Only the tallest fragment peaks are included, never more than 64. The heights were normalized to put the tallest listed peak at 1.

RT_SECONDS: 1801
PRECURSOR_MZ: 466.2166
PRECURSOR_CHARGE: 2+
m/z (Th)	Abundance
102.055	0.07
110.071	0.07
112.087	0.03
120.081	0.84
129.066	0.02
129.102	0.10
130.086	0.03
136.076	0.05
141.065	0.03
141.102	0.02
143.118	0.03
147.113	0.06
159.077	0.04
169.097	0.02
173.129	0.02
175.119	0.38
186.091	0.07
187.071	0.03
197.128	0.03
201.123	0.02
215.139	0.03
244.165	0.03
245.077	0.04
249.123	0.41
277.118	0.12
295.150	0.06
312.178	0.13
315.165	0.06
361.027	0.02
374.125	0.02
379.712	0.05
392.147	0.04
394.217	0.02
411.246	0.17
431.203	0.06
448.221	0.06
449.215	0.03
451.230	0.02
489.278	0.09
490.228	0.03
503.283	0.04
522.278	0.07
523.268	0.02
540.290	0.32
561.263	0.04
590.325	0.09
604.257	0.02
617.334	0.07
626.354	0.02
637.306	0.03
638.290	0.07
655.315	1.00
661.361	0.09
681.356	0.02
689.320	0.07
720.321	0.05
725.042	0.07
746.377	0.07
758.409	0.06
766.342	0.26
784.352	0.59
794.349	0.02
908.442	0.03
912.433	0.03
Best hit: FEDEVHR
Conf.: 0.99
Mods: none
Chemical formula: C40H58N12O14
Mass error: -1.0 ppm
Backbone bonds with an ion: 6 of 6
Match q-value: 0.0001
Protein match: Cilia- and flagella-associated protein 58 central coiled coil domain-containing protein (g.34947, A0A1B6ES40)
Stretches of unproven order: none
Fragment ions: 102.06 imm. E, 110.07 imm. H, 112.09 imm. R-NH3, 120.08 imm. F, 175.12 y_1, 245.08 int. ED, 249.12 a_2, 277.12 b_2, 295.15 y_2-NH3, 312.18 y_2, 392.15 b_3, 394.22 y_3-NH3, 411.25 y_3, 522.28 y_4-H2O, 523.27 y_4-NH3, 540.29 y_4, 637.31 y_5-H2O, 638.29 y_5-NH3, 655.32 y_5, 766.34 y_6-H2O, 784.35 y_6

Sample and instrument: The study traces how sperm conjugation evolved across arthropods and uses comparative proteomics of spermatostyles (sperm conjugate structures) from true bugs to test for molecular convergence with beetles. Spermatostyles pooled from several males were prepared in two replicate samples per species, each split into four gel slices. The sample: organism: Cuerna striata; material: spermatostyles (pooled from several males); extract: SDS-PAGE gel slice, in-gel tryptic digest; fraction: gel slice 2. The peptides come from proteins digested with trypsin. Spectrometer: Orbitrap Fusion Lumos.